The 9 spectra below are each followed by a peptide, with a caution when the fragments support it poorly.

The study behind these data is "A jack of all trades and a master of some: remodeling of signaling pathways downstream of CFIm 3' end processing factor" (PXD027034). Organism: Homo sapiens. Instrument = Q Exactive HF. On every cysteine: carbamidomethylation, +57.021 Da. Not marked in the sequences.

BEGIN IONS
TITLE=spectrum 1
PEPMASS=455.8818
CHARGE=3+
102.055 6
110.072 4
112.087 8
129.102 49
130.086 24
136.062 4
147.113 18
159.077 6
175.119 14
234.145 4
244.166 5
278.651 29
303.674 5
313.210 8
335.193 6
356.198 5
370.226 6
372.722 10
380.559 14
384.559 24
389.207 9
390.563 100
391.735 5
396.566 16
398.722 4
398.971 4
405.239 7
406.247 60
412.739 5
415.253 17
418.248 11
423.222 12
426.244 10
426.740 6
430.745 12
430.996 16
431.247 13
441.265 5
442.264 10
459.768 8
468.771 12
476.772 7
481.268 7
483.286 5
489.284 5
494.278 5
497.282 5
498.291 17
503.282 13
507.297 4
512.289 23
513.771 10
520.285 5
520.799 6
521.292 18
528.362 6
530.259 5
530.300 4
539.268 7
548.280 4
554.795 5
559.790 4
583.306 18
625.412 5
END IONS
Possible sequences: unidentified

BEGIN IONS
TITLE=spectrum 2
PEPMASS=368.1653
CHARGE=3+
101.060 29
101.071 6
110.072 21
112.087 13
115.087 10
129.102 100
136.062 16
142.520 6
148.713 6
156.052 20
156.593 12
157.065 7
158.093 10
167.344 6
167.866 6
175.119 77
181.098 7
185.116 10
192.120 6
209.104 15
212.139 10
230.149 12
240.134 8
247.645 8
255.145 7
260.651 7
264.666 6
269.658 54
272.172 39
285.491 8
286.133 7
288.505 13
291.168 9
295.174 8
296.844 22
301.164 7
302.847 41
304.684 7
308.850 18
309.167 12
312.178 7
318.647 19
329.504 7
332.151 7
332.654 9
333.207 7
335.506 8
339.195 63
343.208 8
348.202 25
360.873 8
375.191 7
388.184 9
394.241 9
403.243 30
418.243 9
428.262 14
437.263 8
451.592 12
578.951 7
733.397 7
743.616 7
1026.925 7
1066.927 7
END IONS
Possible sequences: {"T(ph)KSRT(ph)PPR": "60%", "TKS(ph)RT(ph)PPR": "30%"}
Localization is not certain.
Annotation (first sequence):
175.12,y1
272.17,y2
348.20,y6-H3PO4++
318.65,b5-H3PO4++
112.09,imm. R-NH3
185.12,y3++
212.14,b2-H3PO4
158.09,y1-NH3
388.18,y6-H2O++
335.51,p-H3PO4+++
304.68,y5-H3PO4++
255.15,y2-NH3

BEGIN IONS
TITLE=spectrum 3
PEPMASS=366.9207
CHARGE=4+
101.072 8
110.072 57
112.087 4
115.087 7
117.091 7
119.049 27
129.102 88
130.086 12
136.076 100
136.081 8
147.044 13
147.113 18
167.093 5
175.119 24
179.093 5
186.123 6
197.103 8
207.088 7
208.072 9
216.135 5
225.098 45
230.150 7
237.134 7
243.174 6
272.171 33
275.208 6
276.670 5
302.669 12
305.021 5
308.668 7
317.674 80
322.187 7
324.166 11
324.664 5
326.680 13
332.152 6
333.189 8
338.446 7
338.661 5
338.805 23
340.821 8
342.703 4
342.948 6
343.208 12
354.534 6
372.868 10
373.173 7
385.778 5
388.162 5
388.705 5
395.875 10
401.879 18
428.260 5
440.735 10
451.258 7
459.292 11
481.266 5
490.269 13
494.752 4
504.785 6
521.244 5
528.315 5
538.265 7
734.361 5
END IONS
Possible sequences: {"YSHVSQHS(ph)PSKK": "95%"}
Chemical formula: C60H94N19O22P
Calculated mass: 1463.6558 Da
Annotation:
136.08,imm. Y
129.10,y1-H2O
110.07,imm. H
147.11,y1
490.27,y9-H3PO4++
130.09,y1-NH3
459.29,y4
324.17,internal SHV
440.74,y8-H3PO4++
333.19,y6-H3PO4++
101.07,imm. Q
373.17,y6-H2O++
230.15,y4++
275.21,y2
388.16,b3
528.32,y5-H3PO4

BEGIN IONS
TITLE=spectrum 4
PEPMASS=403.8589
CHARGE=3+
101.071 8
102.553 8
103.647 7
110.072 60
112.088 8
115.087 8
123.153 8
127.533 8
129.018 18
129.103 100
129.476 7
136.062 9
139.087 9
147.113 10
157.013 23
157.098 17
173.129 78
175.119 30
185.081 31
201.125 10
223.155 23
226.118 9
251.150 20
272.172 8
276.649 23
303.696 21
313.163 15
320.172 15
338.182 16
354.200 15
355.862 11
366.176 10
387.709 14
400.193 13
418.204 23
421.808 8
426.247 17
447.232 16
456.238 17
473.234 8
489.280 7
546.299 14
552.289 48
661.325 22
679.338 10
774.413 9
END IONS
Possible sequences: {"SLHLDKS(ph)SSR": "45%", "SLHLDKSS(ph)SR": "30%", "SLHLDKSSS(ph)R": "25%"}
Localization is not certain.
Annotation (first sequence):
173.13,a2
110.07,imm. H
175.12,y1
418.20,y4-H3PO4
661.33,y6-H3PO4
456.24,y8-H3PO4++
338.18,b3
320.17,b3-H2O
546.30,y5-H3PO4
387.71,y7-H3PO4++
366.18,internal HLD
201.13,b2
774.41,y7-H3PO4
112.09,imm. R-NH3

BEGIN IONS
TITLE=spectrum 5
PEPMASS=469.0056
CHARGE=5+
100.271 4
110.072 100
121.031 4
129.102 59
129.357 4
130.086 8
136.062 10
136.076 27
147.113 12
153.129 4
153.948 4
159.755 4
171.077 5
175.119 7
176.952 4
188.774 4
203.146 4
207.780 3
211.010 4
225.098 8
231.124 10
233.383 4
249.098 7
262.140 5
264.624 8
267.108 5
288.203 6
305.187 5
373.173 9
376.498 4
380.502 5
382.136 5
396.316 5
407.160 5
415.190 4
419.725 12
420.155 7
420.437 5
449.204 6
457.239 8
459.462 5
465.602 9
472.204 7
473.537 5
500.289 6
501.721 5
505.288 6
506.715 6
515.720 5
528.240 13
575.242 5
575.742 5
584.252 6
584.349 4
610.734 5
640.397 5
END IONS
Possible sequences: none found

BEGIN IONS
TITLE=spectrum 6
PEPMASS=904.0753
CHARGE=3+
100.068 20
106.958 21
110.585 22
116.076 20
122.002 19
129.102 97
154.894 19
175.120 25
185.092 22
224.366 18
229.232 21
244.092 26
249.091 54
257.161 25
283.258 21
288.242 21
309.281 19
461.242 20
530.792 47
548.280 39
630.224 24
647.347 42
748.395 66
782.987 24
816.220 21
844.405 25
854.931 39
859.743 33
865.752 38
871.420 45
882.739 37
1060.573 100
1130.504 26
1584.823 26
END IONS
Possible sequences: no peptide assigned

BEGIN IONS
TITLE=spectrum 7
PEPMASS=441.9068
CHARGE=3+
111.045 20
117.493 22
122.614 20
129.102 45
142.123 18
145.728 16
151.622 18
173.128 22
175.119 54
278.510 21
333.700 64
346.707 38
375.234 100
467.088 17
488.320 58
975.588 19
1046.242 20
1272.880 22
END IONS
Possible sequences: no confident match

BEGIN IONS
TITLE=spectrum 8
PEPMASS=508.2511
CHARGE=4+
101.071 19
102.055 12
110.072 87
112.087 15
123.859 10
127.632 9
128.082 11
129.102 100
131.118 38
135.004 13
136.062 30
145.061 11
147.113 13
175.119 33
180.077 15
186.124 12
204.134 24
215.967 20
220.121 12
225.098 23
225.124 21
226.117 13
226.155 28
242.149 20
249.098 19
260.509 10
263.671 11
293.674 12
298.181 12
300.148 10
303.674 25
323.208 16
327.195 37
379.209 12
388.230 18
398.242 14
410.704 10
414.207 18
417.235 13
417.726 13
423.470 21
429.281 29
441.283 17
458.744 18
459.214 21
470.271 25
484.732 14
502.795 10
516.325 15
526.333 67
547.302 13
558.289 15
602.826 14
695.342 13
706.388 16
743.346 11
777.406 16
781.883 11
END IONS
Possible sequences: unassigned

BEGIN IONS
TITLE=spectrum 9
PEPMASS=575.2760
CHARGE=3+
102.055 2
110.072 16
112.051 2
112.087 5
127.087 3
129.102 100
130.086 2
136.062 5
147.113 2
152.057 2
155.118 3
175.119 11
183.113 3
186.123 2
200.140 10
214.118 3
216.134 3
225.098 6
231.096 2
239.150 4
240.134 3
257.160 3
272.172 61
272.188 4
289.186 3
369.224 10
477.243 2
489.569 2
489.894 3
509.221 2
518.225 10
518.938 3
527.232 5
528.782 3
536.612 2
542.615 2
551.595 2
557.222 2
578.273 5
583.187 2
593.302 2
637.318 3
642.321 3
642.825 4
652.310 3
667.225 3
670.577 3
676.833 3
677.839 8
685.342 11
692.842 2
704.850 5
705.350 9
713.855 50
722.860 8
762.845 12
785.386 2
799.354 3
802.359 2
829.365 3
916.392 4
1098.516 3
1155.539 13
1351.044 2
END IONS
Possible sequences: no confident match